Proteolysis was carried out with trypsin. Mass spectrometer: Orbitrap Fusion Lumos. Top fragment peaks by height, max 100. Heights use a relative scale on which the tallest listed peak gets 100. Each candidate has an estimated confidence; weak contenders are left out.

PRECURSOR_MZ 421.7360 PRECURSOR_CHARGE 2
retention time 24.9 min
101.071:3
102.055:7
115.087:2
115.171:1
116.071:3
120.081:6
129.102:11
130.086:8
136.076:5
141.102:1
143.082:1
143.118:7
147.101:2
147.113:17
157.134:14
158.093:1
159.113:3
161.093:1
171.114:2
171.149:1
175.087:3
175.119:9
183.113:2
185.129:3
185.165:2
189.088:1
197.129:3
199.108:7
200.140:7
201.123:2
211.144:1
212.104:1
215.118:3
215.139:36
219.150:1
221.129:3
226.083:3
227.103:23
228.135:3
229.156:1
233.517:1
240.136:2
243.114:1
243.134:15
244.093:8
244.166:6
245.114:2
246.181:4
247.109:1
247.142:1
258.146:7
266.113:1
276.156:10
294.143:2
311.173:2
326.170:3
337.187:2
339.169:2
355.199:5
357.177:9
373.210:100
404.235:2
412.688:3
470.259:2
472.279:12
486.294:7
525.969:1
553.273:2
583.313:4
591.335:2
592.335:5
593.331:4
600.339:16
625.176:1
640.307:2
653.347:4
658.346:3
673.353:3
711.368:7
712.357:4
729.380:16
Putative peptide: LENIPEK
Match confidence: almost certain, 99%
Molecular formula: C37H63N9O13; Share of listed intensity explained: 67%; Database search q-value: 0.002; Neutral mass: 841.457 Da; Specificity: one end was not made by the enzyme; Order not fixed by the main ion series: none
Peak labels:
* 102.055 = immonium E
* 129.102 = y1-18
* 130.086 = y1-17
* 147.113 = y1
* 199.108 = int PE-28
* 200.140 = int NI-28
* 211.144 = int IP
* 215.139 = a2
* 226.083 = int EN-18
* 227.103 = int PE
* 228.135 = int NI
* 243.134 = b2
* 244.093 = int EN
* 258.146 = y2-18
* 276.156 = y2
* 339.169 = b3-18
* 355.199 = y3-18
* 357.177 = b3
* 373.210 = y3
* 470.259 = b4
* 486.294 = y4
* 583.313 = y5-17
* 600.339 = y5
* 711.368 = y6-18
* 712.357 = y6-17
* 729.380 = y6